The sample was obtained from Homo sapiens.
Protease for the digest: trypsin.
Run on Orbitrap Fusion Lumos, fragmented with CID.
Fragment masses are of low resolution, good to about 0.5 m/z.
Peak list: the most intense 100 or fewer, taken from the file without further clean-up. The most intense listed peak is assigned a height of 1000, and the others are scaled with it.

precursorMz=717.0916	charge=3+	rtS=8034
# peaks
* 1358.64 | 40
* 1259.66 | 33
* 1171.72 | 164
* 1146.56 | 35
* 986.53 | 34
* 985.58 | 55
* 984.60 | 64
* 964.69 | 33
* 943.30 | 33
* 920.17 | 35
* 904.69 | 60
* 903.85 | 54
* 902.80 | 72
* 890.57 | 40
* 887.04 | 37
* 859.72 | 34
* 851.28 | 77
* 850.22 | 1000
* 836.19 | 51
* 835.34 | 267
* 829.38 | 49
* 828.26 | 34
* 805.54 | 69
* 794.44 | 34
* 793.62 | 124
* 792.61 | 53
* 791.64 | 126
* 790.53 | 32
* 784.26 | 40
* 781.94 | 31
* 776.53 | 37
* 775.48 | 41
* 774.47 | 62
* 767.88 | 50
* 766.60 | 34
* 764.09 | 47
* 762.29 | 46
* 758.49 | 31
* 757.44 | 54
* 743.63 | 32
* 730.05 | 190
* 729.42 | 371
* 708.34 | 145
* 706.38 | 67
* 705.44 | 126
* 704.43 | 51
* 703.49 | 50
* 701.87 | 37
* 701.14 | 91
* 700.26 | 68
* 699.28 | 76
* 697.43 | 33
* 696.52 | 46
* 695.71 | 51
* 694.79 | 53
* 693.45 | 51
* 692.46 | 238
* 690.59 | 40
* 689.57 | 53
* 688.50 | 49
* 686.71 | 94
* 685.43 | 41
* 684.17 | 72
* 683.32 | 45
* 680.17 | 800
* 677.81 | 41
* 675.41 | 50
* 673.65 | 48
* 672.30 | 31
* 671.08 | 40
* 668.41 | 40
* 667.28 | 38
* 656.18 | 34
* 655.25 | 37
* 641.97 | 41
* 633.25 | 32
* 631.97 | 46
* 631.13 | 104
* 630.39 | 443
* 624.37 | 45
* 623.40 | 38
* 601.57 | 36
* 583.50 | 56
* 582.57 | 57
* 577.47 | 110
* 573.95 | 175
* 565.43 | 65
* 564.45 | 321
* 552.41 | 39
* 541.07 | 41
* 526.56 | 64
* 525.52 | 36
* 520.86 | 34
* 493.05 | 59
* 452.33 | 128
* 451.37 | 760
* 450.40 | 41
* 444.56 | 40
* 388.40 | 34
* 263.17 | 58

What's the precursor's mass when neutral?
2148.253 Da, calculated as (m/z − 1.00728) × 3.

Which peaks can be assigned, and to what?
451.37: y1
564.45: y2
692.46: y3
791.64: y4
890.57: y5
757.44: b4
1146.56: b7
573.95: b7^2
1259.66: b8
630.39: b8^2
680.17: b9^2
729.42: b10^2
793.62: b11^2
850.22: b12^2
565.43: y2+i
693.45: y3+i
758.49: b4+i
792.61: y4+i

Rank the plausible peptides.
- (tmtpro)-FASFPEYLVVQIK(tmtpro) (99%)

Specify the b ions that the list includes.
b4, b7, b8, b9, b10, b11 and b12.

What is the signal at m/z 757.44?
m/z 757.44 corresponds to b4, i.e. the first 4 residues (FASF), charge 1+.

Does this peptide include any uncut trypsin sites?
No missed sites.

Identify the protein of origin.
Ubiquitin carboxyl-terminal hydrolase 13 (USP13, Q92995), residues 574 to 586.